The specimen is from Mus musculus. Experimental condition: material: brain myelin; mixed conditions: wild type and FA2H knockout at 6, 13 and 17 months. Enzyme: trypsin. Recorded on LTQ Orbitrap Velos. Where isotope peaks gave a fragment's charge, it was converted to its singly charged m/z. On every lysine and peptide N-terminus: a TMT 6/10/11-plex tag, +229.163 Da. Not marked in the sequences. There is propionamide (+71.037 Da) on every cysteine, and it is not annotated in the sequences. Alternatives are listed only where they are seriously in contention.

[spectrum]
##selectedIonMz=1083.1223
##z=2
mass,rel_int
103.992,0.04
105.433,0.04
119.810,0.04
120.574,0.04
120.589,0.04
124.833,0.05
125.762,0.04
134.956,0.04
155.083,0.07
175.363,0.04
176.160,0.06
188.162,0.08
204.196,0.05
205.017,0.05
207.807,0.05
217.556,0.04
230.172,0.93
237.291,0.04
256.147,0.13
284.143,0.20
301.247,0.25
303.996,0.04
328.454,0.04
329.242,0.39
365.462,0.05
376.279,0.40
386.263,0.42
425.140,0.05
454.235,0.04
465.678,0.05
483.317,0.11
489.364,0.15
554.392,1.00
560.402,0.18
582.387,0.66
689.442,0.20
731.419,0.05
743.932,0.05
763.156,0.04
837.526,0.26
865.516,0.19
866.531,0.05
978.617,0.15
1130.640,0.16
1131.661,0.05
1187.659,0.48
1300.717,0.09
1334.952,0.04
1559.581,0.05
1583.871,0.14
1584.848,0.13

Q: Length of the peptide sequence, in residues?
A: Residue count: 16.

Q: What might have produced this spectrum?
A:
1) VGPVPWLGPQTDEAIK [high]

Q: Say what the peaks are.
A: 376.28 (y1); 489.36 (y2); 560.40 (y3); 689.44 (y4); 1130.64 (y8); 1187.66 (y9); 1583.87 (y12); 329.24 (b1); 386.26 (b2); 483.32 (b3); 582.39 (b4); 865.52 (b6); 978.62 (b7); 301.25 (a1); 554.39 (a4); 837.53 (a6); 155.08 (int(GP)); 256.15 (int(PW-CO)); 284.14 (int(PW)); 230.17 (tag ion)

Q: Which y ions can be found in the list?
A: y1, y2, y3, y4, y8, y9 and y12.

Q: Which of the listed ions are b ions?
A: b1, b2, b3, b4, b6 and b7.

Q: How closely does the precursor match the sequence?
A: The m/z should be 1083.1222 in theory, so the error is +0.1 ppm.